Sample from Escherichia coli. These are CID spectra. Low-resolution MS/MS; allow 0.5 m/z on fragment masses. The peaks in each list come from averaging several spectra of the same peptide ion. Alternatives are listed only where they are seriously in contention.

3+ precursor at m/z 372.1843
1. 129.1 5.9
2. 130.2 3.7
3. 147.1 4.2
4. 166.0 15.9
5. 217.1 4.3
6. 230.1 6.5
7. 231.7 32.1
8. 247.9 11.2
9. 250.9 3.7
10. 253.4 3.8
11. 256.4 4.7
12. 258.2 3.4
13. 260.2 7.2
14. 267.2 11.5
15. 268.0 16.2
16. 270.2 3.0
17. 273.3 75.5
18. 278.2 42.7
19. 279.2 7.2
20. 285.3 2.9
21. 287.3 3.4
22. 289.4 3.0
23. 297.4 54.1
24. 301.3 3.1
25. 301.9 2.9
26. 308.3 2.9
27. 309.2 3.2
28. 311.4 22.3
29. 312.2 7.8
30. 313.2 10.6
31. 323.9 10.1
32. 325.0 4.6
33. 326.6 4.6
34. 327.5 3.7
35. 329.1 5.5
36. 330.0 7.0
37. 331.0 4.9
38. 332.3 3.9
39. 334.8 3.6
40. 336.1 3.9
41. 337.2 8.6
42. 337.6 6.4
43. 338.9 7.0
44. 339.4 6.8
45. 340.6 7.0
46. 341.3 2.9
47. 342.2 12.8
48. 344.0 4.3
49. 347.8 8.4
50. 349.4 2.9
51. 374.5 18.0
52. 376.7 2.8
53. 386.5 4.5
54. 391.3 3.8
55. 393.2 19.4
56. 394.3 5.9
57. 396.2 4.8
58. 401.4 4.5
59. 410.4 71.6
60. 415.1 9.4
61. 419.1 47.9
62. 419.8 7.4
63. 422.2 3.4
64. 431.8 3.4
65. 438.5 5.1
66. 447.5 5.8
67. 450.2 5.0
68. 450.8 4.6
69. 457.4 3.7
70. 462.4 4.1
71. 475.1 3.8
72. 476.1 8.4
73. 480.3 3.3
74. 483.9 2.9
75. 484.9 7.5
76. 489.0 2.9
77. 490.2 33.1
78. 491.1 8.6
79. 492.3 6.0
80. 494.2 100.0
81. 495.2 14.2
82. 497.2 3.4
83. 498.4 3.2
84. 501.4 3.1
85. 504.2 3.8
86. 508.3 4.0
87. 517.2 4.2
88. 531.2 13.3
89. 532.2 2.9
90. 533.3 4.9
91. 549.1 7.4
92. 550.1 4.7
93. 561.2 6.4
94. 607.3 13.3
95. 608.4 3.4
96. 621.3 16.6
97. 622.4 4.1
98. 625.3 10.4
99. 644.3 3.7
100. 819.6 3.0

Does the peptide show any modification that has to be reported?
Nope.

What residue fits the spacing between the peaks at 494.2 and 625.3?
gap=131.1; residue=methionine (M); residue mass=131.0

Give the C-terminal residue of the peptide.
It is lysine (K).

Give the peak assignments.
494.2 y4; 410.4 b7-H2O++; 419.1 b7++; 278.2 y2; 490.2 b4; 311.4 b5++; 393.2 y3; 621.3 b5; 495.2 y4 M+1; 607.3 y5-H2O; 247.9 y4++; 313.2 y5++; 625.3 y5; 491.1 b4 M+1; 394.3 y3 M+1; 147.1 y1; 622.4 b5 M+1; 608.4 y5-H2O M+1; 270.2 b2

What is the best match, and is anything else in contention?
LRGYMTDMK, probability 99%

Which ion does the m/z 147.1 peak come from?
m/z 147.1 represents y1, namely the last residue (K), charge 1+.